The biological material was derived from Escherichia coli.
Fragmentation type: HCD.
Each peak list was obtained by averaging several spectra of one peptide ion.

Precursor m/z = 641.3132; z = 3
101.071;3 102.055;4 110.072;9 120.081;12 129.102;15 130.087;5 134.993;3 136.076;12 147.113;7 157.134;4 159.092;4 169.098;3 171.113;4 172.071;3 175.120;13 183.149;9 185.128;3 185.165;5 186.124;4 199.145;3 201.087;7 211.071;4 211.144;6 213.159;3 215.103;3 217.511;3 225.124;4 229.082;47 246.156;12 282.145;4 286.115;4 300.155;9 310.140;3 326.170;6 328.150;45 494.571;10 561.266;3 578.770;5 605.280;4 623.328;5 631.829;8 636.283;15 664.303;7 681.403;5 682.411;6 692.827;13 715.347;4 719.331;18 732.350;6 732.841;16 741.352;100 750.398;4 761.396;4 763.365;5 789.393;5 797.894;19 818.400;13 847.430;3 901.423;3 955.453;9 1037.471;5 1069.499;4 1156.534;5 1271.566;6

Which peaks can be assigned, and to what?
175.120 -> y1 | 246.156 -> y2 | 719.331 -> y6 | 818.400 -> y7 | 955.453 -> y8 | 1069.499 -> y9 | 1156.534 -> y10 | 578.770 -> y10^2+ | 1271.566 -> y11 | 636.283 -> y11^2+ | 692.827 -> y12^2+ | 741.352 -> y13^2+ | 797.894 -> y14^2+ | 847.430 -> y15^2+ | 229.082 -> b2 | 328.150 -> b3 | 732.350 -> y13-H2O^2+ | 732.841 -> y13-NH3^2+ | 211.071 -> b2-H2O | 310.140 -> b3-H2O | 201.087 -> a2 | 300.155 -> a3 | 183.149 -> internal-LP-CO | 185.165 -> internal-VL-CO | 211.144 -> internal-LP | 213.159 -> internal-VL | 215.103 -> internal-DV | 326.170 -> internal-PLD | 664.303 -> internal-PLDSNH | 102.055 -> imm(E) | 110.072 -> imm(H)

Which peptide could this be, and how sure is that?
(ac)-ADVLPLDSNHVNTEEAR, confident

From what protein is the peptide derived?
Aspartate--tRNA ligase (aspS, P21889), residues 105 to 121.

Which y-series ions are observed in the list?
y1, y2, y6, y7, y8, y9, y10, y11, y12, y13, y14 and y15.